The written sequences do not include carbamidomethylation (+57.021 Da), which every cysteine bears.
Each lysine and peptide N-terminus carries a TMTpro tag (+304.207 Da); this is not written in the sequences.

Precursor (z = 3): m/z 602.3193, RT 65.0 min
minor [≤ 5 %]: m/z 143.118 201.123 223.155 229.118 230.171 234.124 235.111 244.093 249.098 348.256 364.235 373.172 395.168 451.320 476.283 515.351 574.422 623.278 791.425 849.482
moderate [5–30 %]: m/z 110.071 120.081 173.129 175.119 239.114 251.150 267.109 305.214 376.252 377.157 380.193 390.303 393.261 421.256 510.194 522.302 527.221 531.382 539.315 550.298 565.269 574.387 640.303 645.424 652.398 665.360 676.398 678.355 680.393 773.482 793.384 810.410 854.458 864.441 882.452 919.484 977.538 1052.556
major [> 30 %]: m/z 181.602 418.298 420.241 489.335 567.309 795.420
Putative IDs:
1. DFIDSLGLLHEQN - 99%
PTMs: only the fixed ones
Calculated monoisotopic mass: 1803.9328 Da
Precursor mass error: +1.8 ppm
Cleavages seen: 9 of 12
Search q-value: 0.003
From protein: Eukaryotic translation initiation factor 3 subunit M (Eif3m, Q99JX4)
Residues: 261-273
Peptide ends: one end was not made by the enzyme
Residues whose order the peaks leave open: H10-N13
Peak labels: 110.07 is H immonium | 120.08 is F immonium | 173.13 is internal-SL-CO | 201.12 is internal-SL | 223.16 is internal-LH-CO | 229.12 is internal-ID | 239.11 is internal-HE-CO | 244.09 is y2-NH3 | 249.10 is internal-HE-H2O | 251.15 is internal-LH | 267.11 is internal-HE | 305.21 is whole tag | 364.24 is internal-LLH | 373.17 is internal-DSLG | 377.16 is internal-HEQ-H2O | 380.19 is internal-LHE | 395.17 is internal-HEQ | 420.24 is b1 | 421.26 is internal-GLLH | 510.19 is y4-NH3 | 527.22 is y4 | 539.32 is a2 | 567.31 is b2 | 623.28 is y5-NH3 | 640.30 is y5 | 652.40 is a3 | 680.39 is b3 | 793.38 is y7-NH3 | 795.42 is b4 | 810.41 is y7 | 854.46 is a5 | 864.44 is b5-H2O | 882.45 is b5 | 1052.56 is b7

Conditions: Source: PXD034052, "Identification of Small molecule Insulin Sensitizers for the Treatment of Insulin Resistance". The sample is from Mus musculus. Conditions of this sample: multiplex: pooled TMTpro-16plex channels of mixed experimental conditions. The proteins were cleaved with trypsin. Fragmentation: HCD; instrument: Orbitrap Eclipse.